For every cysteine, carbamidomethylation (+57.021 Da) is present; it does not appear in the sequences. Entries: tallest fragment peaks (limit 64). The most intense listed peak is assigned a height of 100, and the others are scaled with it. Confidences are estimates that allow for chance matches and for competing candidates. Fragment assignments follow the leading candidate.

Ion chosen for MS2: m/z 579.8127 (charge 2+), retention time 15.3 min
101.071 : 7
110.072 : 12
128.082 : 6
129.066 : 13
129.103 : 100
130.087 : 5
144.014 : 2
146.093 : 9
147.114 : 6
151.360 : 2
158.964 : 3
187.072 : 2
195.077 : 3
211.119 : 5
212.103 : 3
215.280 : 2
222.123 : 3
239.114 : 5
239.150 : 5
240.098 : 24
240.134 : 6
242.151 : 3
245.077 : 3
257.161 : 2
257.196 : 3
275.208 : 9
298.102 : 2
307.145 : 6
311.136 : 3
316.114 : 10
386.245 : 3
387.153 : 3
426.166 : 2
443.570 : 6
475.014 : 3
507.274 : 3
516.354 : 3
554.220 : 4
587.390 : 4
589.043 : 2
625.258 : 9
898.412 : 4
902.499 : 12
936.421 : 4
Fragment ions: 129.103 (y1-H2O); 240.098 (b2-NH3); 902.499 (y8); 316.114 (internal-ADE); 275.208 (y2); 625.258 (b6-H2O); 101.071 (a1); 147.114 (y1); 239.114 (b2-H2O); 130.087 (y1-NH3); 554.220 (b5-H2O); 587.390 (y5); 516.354 (y4); 387.153 (internal-ADEA); 311.136 (b3-NH3); 386.245 (y3-NH3); 507.274 (y9-NH3++); 257.196 (y2-H2O); 426.166 (b4-NH3)
Candidates, best first:
1) QQADEALQKK 99%
Chemical formula: C48H83N15O18
Calculated monoisotopic mass: 1157.6041 Da
Precursor error: +5.9 ppm
Explained intensity: 65%
Protein match: S46 family peptidase (FUT82_12200, A0A0B7GRI3)
Residues: 149-158
Order not shown by the fragments: A3-E5, L7-Q8

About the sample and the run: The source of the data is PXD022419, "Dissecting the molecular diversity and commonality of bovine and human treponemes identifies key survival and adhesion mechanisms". Sample details: material: cell pellet. The digest was prepared with trypsin. Acquisition instrument: Q Exactive.